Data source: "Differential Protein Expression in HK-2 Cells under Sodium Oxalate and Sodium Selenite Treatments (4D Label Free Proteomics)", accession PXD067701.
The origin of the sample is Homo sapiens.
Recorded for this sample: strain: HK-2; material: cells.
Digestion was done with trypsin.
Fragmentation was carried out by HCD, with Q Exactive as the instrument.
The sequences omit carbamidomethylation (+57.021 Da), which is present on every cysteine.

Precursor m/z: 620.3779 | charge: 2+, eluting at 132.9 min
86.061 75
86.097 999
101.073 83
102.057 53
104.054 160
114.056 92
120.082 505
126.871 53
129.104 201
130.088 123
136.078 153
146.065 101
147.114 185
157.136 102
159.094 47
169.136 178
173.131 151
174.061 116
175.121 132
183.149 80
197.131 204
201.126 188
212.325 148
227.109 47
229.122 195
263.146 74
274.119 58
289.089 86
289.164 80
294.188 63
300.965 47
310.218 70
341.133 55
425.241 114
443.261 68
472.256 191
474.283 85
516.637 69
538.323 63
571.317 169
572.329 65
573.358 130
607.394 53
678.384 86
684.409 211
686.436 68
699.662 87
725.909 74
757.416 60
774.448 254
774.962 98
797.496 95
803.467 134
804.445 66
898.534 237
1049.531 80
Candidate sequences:
1. DLITLLVPEAR (99%)
Modifications: none
Chemical formula: C56H98N14O17
Matched intensity: 37%
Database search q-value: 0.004
Taxon: Homo sapiens
Observed mass: 1238.741 Da
Termini: one end was not made by the enzyme
Order not shown by the fragments: D1-L2, P8-A10
Annotation: 175.121: y1, 472.256: y4, 571.317: y5, 684.409: y6, 797.496: y7, 898.534: y8, 229.122: b2, 443.261: b4, 425.241: b4-H2O, 538.323: b5-H2O, 201.126: a2, 310.218: int. LVP, 86.097: imm L/I, 102.057: imm E